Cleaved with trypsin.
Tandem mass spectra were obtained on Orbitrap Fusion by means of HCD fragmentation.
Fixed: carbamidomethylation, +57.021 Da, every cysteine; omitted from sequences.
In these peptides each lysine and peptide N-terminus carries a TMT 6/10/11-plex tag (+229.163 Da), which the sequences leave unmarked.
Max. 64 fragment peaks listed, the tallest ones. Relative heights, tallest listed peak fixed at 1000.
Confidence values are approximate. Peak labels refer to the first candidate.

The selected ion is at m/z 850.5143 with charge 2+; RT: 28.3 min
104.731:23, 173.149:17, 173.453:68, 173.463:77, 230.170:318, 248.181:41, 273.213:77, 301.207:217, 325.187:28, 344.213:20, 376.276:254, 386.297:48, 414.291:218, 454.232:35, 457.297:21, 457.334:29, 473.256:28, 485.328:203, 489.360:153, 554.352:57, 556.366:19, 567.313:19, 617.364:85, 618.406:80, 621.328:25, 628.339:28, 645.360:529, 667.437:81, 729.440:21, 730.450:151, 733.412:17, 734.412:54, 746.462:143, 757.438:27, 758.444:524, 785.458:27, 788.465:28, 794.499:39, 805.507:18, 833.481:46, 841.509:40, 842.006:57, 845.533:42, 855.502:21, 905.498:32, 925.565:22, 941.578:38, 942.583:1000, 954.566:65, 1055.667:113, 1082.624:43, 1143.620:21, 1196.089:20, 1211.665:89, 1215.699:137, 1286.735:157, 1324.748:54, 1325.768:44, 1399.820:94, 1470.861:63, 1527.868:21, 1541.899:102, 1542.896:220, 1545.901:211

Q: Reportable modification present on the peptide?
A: No, there is none to report.

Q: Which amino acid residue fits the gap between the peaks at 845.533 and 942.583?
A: The two peaks differ by 97.050; this matches proline (P), residue mass 97.053.

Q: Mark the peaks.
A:
376.276  y1
489.360  y2
618.406  y3
746.462  y4
845.533  y5
942.583  y6
1055.667  y7
1215.699  y8
1286.735  y9
1399.820  y10
301.207  b1
414.291  b2
485.328  b3
645.360  b4
758.444  b5
855.502  b6
954.566  b7
1082.624  b8
1211.665  b9
1324.748  b10
729.440  y4-NH3
273.213  a1
386.297  a2
457.334  a3
617.364  a4
730.450  a5
841.509  precursor-H2O^2
842.006  precursor-NH3^2
325.187  int. PVQ
454.232  int. PVQE
567.313  int. PVQEL
230.170  cleaved tag

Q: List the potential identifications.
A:
  ALACIPVQELK (confident, 99%)
Probably co-isolated: NLVFSDGYVVK/2 at m/z 850.00, with b2 457.297, b3 556.366, y5 794.499, b6 905.498, y8 1143.620